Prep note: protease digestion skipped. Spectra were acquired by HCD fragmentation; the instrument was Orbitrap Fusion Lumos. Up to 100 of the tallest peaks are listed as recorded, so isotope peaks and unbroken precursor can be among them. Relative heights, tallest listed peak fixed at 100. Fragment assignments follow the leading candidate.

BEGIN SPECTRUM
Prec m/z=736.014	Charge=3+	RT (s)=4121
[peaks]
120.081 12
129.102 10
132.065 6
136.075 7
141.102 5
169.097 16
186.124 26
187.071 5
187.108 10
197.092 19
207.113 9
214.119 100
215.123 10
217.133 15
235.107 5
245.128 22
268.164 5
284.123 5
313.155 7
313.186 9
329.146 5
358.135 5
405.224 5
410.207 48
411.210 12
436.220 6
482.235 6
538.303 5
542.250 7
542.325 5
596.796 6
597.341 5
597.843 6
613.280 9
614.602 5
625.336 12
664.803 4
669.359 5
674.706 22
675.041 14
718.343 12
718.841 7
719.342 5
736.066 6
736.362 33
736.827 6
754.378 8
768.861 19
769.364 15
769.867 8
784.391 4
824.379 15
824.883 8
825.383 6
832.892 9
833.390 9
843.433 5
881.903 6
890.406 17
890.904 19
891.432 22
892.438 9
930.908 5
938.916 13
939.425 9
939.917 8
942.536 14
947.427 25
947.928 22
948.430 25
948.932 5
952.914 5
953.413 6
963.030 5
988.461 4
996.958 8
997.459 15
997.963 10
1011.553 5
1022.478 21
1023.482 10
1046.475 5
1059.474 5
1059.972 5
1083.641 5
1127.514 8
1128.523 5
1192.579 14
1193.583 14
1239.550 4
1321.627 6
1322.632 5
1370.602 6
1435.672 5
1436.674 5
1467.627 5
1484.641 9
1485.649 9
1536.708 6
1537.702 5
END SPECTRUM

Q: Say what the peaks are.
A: 214.119 is b2; 410.207 is y3; 186.124 is a2; 891.432 is y7; 245.128 is int. PF; 1022.478 is y8; 890.904 is y15++ isotope; 197.092 is b2-NH3; 768.861 is y13++; 890.406 is y15++; 824.379 is y14-NH3++; 997.459 is y17++ isotope; 769.364 is y13++ isotope; 217.133 is int. PF-CO; 1192.579 is y10; 1193.583 is y10 isotope; 625.336 is y5; 120.081 is F immonium; 718.343 is y12++; 411.210 is y3 isotope; 997.963 is y17++ 2nd isotope; 215.123 is b2 isotope; 1023.482 is y8 isotope; 313.186 is b3; 832.892 is y14++; 833.390 is y14++ isotope; 892.438 is y7 isotope; 769.867 is y13++ 2nd isotope; 824.883 is y14-NH3++ isotope; 754.378 is y6; 996.958 is y17++; 542.250 is b5; 313.155 is y2; 718.841 is y12++ isotope; 482.235 is int. HESK; 825.383 is y14-NH3++ 2nd isotope; 1321.627 is y11; 881.903 is y15-NH3++; 1536.708 is y13; 596.796 is y10++; 538.303 is y4; 1322.632 is y11 isotope; 1435.672 is y12; 187.071 is int. EG; 329.146 is int. VND; 358.135 is int. NDQ; 719.342 is y12++ 2nd isotope; 1537.702 is y13 isotope; 1436.674 is y12 isotope

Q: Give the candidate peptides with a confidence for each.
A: VNVNDQTNEGIMHESKPFF
Conf.: almost certain
Also possible: n/a

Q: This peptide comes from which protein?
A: Carbamoyl-phosphate synthase [ammonia], mitochondrial (CPS1, P31327), residues 354 to 372.

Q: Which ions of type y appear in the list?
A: y2, y3, y4, y5, y6, y7, y8, y10, y11, y12, y13, y14, y15 and y17.

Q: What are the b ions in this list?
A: b2, b3 and b5.

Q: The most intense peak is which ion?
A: That's b2 at m/z 214.119, in other words the first 2 residues (VN), charge 1+.